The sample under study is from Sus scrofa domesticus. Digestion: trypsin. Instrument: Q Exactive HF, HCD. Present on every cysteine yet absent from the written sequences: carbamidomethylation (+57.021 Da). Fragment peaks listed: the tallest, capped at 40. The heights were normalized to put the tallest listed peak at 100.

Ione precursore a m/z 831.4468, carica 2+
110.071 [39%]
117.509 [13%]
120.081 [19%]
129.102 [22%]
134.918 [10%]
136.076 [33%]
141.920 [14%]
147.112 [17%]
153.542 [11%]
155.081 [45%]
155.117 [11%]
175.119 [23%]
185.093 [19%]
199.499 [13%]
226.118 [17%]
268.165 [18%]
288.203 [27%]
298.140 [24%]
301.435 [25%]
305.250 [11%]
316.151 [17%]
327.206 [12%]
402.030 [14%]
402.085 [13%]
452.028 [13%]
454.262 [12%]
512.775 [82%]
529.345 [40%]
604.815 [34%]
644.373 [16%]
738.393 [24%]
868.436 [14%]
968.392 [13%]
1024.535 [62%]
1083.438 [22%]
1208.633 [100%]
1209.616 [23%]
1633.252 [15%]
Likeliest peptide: VSPGLPSPGPEN(+0.98)GALLR 90%
Chemical formula: C73H120N20O24
Monoisotopic mass: 1660.8784 Da
Explained intensity: 54%
Bonds covered: 7 of 16
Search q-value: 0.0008
Precursor neutral mass: 1660.879 Da
Order not shown by the fragments: V1-S2, P3-L5, P6-S7, P8-E11, G13-L15
Peak identities:
175.119,y1
288.203,y2
529.345,y5
644.373,y6
1024.535,y10
512.775,y10^2
1208.633,y12
604.815,y12^2
738.393,y15^2
454.262,b5
155.081,int. PG
185.093,int. SP
268.165,int. PGL